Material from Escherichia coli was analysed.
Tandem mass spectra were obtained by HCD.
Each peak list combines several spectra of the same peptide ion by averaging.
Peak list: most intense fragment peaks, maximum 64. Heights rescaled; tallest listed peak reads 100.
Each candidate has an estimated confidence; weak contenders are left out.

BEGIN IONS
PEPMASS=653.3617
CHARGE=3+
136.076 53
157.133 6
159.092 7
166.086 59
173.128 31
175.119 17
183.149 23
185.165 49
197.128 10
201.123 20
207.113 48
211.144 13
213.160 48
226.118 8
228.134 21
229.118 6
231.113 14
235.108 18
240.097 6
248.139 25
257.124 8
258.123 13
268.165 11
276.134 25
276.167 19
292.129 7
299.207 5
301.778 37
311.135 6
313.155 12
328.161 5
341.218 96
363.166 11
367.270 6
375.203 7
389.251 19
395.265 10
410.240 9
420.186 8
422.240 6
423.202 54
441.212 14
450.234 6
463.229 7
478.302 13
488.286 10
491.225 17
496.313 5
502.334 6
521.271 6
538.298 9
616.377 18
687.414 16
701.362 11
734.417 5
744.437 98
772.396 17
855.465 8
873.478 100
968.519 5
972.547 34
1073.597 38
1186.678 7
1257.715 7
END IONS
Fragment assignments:
ion	m/z
y1	175.12
y2	276.17
y3	389.25
y4	502.33
y5	616.38
y6	687.41
y7	744.44
y8	873.48
y9	972.55
y10	1073.60
y11	1186.68
y12	1257.72
b2	235.11
b3	363.17
b4	420.19
b5	491.23
b7	701.36
b8	772.40
y8-H2O	855.47
b10-H2O	968.52
a2	207.11
a5	463.23
internal TV-CO	173.13
internal PI-CO	183.15
internal TV	201.12
internal PI	211.14
internal GAP	226.12
internal NI	228.13
internal VE	229.12
internal QGA	257.12
internal YQ	292.13
internal NIL	341.22
internal PIAI	395.27
internal PIAIT	496.31
imm(Y)	136.08
First choice: AYQGAPIAITVEGANILTR
Certainty: 0.99
Mods: none
Chemical formula: C87H144N24O27
Calculated mass: 1957.0633 Da
Intensity explained: 63%
Protein match: Acyl-coenzyme A dehydrogenase (fadE, Q47146)
Taxon: Escherichia coli
Order not fixed by the main ion series: A1-Y2, P6-I7